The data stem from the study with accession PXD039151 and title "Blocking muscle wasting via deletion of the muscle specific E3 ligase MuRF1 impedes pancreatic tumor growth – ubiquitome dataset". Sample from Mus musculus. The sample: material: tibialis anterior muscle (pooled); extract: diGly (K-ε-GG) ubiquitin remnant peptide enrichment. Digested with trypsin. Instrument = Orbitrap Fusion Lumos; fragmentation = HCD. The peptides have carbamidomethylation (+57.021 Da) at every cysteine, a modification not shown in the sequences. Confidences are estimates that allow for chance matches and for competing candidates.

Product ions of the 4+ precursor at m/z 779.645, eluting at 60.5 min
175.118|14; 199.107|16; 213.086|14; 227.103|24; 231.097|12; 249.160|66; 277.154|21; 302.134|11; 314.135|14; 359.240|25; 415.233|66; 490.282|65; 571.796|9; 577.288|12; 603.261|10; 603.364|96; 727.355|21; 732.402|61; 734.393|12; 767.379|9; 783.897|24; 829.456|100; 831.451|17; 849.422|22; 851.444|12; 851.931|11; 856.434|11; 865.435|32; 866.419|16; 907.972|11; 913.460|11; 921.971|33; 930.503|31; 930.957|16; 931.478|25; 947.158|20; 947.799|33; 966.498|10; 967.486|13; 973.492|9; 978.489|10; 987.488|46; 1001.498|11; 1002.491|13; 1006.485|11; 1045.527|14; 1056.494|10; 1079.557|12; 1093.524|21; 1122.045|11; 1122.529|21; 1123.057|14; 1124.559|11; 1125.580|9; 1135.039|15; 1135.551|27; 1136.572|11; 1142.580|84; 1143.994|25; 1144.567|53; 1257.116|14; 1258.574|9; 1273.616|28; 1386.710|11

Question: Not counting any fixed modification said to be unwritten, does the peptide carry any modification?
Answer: No.

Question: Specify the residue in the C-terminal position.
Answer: Arginine (R).

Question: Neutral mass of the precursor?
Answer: 3114.551 Da, found by subtracting 1.00728 from the m/z and multiplying the difference by 4.

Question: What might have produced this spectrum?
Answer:
  LYTEAWDKDKTQIHIMPDTPEIMLAR (very strong)

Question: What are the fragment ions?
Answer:
829.46 → y7
603.36 → y5
1142.58 → y10
249.16 → a2
415.23 → y7++
490.28 → y4
732.40 → y6
987.49 → b16++
921.97 → b15++
865.44 → b14++
930.50 → y8
1273.62 → y11
1135.55 → b19-NH3++
359.24 → y3
227.10 → PE internal
277.15 → b2
1093.52 → b18++
947.16 → y24+++
199.11 → TP internal
1135.04 → b19-H2O++
314.14 → PDT internal
1257.12 → b21++
175.12 → y1
213.09 → PD internal
1045.53 → y9
577.29 → b14+++
231.10 → TE internal
302.13 → TEA internal
913.46 → y23+++
1001.50 → y25+++
1124.56 → y10-H2O
856.43 → b14-H2O++
1386.71 → y12
978.49 → b16-H2O++
1125.58 → y10-NH3
571.80 → y10++

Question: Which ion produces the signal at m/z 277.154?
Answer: m/z 277.154, ion b2, the first 2 residues (LY), charge 1+.

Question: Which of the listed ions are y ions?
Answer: y1, y3, y4, y5, y6, y7, y8, y9, y10, y11, y12, y23, y24 and y25.

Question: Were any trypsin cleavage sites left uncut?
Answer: The chain stayed uncut after K8 and K10, which makes 2.